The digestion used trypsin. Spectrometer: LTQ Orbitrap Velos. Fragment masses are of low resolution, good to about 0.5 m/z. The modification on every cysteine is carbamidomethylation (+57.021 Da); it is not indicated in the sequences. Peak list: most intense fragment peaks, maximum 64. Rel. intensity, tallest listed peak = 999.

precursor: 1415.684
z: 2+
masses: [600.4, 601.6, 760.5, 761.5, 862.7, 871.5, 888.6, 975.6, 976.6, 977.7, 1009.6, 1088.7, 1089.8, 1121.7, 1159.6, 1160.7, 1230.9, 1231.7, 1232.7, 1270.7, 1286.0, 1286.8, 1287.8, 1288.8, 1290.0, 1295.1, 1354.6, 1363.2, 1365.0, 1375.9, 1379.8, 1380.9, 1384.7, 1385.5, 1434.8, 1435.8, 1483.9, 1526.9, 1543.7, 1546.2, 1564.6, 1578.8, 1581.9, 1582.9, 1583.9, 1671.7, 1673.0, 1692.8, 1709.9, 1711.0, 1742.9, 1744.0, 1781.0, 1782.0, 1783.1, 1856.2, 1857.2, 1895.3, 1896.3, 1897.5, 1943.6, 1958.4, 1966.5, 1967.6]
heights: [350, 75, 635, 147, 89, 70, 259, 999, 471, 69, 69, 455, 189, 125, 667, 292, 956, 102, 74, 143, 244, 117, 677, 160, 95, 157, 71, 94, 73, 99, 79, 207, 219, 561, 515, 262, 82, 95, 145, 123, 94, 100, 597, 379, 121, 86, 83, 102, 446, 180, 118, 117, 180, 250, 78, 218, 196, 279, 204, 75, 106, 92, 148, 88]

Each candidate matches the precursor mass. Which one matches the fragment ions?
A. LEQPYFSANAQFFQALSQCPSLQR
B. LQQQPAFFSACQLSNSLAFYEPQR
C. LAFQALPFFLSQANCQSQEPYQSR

A, namely LEQPYFSANAQFFQALSQCPSLQR. b and y ions with a match: 19 for A, 3 for B and 2 for C.

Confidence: secure
Peak assignments: 975.6 -> y8, 1230.9 -> y21²⁺, 1287.8 -> y11, 1159.6 -> y10, 760.5 -> y6, 1581.9 -> y13, 1434.8 -> y12, 976.6 -> y8 13C, 1088.7 -> y9, 1709.9 -> y14, 1582.9 -> y13 13C, 600.4 -> y5, 1160.7 -> y10 13C, 1435.8 -> y12 13C, 888.6 -> y7, 1089.8 -> y9 13C, 1781.0 -> y15, 1711.0 -> y14 13C, 1288.8 -> y11 13C, 1543.7 -> b13, 1270.7 -> y11-NH3, 1121.7 -> b10, 1742.9 -> b15, 1744.0 -> b15 13C, 1379.8 -> b12-NH3, 601.6 -> y5 13C, 871.5 -> y7-NH3